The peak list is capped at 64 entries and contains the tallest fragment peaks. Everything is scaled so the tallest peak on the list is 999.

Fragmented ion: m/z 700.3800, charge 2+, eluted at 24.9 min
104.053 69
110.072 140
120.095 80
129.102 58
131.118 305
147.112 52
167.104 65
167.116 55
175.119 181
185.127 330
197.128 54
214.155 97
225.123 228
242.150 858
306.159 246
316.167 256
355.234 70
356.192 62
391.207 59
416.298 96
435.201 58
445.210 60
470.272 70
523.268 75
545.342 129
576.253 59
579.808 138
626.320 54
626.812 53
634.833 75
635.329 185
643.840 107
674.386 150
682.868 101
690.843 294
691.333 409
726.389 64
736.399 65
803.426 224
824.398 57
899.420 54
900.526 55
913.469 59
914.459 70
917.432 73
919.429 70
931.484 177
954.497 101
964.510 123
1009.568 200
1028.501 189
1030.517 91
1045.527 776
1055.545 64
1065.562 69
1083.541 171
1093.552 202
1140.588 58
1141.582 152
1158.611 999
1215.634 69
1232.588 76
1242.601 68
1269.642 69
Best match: IQINQEEERLK (0.99)
Mass error: -0.9 ppm | Bond coverage: 9 of 10 | Species: Homo sapiens | Measured neutral mass: 1398.745 Da | Stretches of unproven order: R9-L10
Fragment annotation:
147.112: y1
416.298: y3
545.342: y4
674.386: y5
803.426: y6
931.484: y7
1045.527: y8
523.268: y8^2
1158.611: y9
579.808: y9^2
643.840: y10^2
242.150: b2
355.234: b3
129.102: y1-18
913.469: y7-18
914.459: y7-17
1028.501: y8-17
1141.582: y9-17
1269.642: y10-17
634.833: y10-18^2
635.329: y10-17^2
225.123: b2-17
214.155: a2
356.192: internal-QIN

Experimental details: Organism: Homo sapiens. The proteins underwent trypsin digestion. The fragments were produced by HCD.